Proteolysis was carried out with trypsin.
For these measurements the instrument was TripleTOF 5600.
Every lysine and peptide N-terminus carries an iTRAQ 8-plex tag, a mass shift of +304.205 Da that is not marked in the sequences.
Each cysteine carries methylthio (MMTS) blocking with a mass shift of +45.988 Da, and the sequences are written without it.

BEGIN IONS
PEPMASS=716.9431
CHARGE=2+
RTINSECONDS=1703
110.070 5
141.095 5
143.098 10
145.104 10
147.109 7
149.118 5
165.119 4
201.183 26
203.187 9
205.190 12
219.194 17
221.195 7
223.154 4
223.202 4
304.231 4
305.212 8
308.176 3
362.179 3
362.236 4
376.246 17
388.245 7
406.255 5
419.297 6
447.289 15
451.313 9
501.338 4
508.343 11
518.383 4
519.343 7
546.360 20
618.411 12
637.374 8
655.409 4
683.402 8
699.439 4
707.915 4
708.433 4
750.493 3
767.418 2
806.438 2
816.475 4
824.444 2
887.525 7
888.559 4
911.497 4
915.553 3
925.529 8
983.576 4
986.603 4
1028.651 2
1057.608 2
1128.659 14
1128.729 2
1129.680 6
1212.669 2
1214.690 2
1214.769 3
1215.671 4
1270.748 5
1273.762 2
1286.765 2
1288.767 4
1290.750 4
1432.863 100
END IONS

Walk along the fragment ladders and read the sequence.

The precursor has m/z 716.9431 and charge 2+, which gives a neutral mass of 1431.872 Da.

Starting from water plus a proton (19.018), the y series reads from the C-terminus:
y1 451.313: +432.295 = K(+304.21)
y2 508.343: +57.030 = G
y3 637.374: +129.031 = E
y5 887.525: +250.151 = a gap, perhaps H + L/I
y6 986.603: +99.078 = V
Whole peptide (MH+) minus the last y ion: 446.28 = a mass that would fit A + A, after taking off the terminal +304.21

The b ions, taken from the N-terminus, build up from a proton (1.007):
b1 376.246: +375.239 = A with the terminal +304.21
b2 447.289: +71.043 = A
b3 546.360: +99.071 = V
b4 683.402: +137.042 = H
b6 925.529: +242.127 = a gap, perhaps E + L/I
Spacing between the final b ion and MH+ minus water: 489.34 = a gap, perhaps G + K(+304.21)

Given the precursor mass, the b ion at 683.402 and the y ion at 637.374 break bonds that are 113.11 apart: L/I

The peptide assignment is AAVHLEGK, for which the calculated mass is 1431.866 Da. These steps cannot tell L from I.

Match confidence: 99%
Assignments: imm(H) (110.070); intact tag (305.212); b1 (376.246); a2 (419.297); b2 (447.289); y1 (451.313); y2 (508.343); b3 (546.360); y3 (637.374); b4 (683.402); parent-NH3^2 (708.433); y5 (887.525); b6 (925.529); y6 (986.603); parent (1432.863)